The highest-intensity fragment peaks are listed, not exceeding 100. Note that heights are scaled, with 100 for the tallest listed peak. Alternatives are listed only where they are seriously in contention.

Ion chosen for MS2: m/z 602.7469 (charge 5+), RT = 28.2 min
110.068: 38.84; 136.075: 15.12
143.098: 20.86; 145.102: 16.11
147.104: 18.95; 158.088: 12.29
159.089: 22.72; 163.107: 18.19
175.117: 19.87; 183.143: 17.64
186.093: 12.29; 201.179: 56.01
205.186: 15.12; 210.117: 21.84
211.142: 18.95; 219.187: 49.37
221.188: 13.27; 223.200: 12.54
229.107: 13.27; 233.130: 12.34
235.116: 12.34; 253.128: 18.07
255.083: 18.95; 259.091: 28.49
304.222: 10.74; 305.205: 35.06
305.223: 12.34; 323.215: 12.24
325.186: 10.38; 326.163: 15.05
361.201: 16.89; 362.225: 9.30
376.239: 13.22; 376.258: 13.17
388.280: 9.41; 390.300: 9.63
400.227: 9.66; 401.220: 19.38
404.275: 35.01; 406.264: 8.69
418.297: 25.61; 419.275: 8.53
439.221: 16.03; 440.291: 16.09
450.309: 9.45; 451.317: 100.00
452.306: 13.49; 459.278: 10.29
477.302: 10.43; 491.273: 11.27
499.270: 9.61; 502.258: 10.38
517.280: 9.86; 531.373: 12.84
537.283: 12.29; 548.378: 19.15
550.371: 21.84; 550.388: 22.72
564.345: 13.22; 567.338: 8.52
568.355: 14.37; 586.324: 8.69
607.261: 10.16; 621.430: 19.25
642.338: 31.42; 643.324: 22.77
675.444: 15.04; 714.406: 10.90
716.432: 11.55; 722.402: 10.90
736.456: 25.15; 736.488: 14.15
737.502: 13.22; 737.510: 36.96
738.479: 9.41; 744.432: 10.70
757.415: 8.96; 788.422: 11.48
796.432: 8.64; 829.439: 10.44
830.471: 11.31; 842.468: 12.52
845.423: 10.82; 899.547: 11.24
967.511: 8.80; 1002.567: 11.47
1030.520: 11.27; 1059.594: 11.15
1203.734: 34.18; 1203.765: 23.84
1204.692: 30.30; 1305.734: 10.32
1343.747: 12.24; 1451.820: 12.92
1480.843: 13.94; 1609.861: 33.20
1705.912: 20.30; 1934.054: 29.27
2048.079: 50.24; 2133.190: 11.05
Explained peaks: y1+ +K[+304.2054] (451.32), y2+ +V (550.39), y3+ +A (621.43), y4+ +D (736.46), b1+ +[+304.2054]-K[+304.2054] (737.51), b6+ (1343.75), b7+ +H (1480.84), b8+ +E (1609.86), b11+ +PLN (1934.05), b11++ (967.51), b12+ +N (2048.08), b8-H2O++ (796.43), int(PLN) (325.19), int(PWAHD) (607.26), immonium W (159.09)
Sequence: [+304.2054]-K[+304.2054]PWAHDHEPLNNLLDAVK[+304.2054] (confident)
Mods: an iTRAQ 8-plex tag on the N-terminus, an iTRAQ 8-plex tag on K1 and an iTRAQ 8-plex tag on K18; Theoretical neutral mass: 3008.6964 Da; Matched intensity: 23%; Bonds covered: 10 of 17; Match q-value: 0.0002; Measured neutral mass: 3008.698 Da; Order not shown by the fragments: P2-D6, P9-N11

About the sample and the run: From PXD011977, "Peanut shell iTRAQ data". Organism: Arachis hypogaea. The sample was digested using trypsin. Instrument used: TripleTOF 5600.